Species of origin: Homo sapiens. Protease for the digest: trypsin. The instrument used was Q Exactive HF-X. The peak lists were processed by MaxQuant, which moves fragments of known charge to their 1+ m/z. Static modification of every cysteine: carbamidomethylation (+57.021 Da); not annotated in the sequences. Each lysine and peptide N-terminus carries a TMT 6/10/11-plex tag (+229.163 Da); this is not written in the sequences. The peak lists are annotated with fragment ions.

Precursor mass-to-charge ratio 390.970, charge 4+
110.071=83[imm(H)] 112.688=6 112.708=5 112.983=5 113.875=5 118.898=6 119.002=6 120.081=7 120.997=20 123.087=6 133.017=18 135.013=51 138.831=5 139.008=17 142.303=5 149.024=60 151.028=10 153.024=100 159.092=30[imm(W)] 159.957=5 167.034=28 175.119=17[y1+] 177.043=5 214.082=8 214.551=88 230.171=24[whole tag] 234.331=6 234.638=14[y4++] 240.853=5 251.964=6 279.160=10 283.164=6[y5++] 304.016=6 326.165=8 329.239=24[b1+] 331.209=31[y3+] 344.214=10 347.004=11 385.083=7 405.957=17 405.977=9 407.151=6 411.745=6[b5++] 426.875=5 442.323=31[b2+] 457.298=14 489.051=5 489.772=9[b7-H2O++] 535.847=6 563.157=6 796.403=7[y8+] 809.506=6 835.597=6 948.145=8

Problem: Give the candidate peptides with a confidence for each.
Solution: VIWHGSSPHGVR
Assignment confidence: 99%

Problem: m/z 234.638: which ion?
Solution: The ion y4++ accounts for m/z 234.638: the last 4 residues (HGVR), charge 2+.

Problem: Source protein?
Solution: Collagen alpha-1(XV) chain (COL15A1, P39059), residues 1322 to 1333.

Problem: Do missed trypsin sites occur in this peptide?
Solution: No missed sites.